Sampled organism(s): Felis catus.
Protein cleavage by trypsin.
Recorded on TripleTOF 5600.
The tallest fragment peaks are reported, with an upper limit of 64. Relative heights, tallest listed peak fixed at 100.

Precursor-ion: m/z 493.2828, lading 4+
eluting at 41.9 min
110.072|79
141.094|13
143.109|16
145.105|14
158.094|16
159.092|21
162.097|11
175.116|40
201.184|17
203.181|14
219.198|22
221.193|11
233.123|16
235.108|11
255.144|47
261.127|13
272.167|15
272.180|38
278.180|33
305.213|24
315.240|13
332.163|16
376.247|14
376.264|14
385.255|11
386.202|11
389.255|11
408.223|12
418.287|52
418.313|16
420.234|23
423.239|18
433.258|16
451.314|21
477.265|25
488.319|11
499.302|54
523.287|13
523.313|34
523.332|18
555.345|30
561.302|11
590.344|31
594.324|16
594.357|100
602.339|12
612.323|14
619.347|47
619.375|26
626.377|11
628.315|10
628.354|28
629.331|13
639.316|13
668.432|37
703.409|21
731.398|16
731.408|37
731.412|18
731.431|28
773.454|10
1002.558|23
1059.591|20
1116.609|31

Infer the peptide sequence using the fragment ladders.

Precursor record: m/z 493.2828 | charge 4+ | neutral mass 1969.102 Da.

y series, reading in from the C-terminus, initial value water plus a proton (19.018):
y1 175.116: +156.098 = R
y2 272.167: +97.051 = P
y3 385.255: +113.088 = L/I
y4 499.302: +114.047 = N
Whole peptide (MH+) minus the last y ion: 1470.81 = a stretch of undetermined residues

b series, N-terminal end first, starting from the mass of a proton (1.007):
b1 376.247: +375.240 = A with the terminal +304.21
b2 523.313: +147.066 = F
b3 594.357: +71.044 = A
b4 731.412: +137.055 = H
b? 1002.558: +271.146 = tentatively D + R, order unknown
b? 1059.591: +57.033 = G
b? 1116.609: +57.018 = G

b 1116.609 plus y 499.302 differs from the neutral mass plus two protons by 355.21 = a stretch of undetermined residues

From these steps alone: (itraq8)-AFAH[271.146 Da]GG[355.21 Da]NLPR. Read L as L or I.

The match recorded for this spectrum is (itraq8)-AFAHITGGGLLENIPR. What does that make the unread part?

ITG accounts for the 271.146 gap (calc. 271.153).
LLE accounts for the 355.21 gap (calc. 355.211).
Peptide mass: 1969.105 Da (calculated).

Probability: 0.99
Fragment matches: 110.072 = imm(H), 158.094 = y1-NH3, 175.116 = y1, 255.144 = y2-NH3, 272.167 = y2, 305.213 = whole tag, 376.247 = b1, 385.255 = y3, 499.302 = y4, 523.313 = b2, 594.357 = b3, 731.412 = b4, 1002.558 = b7, 1059.591 = b8, 1116.609 = b9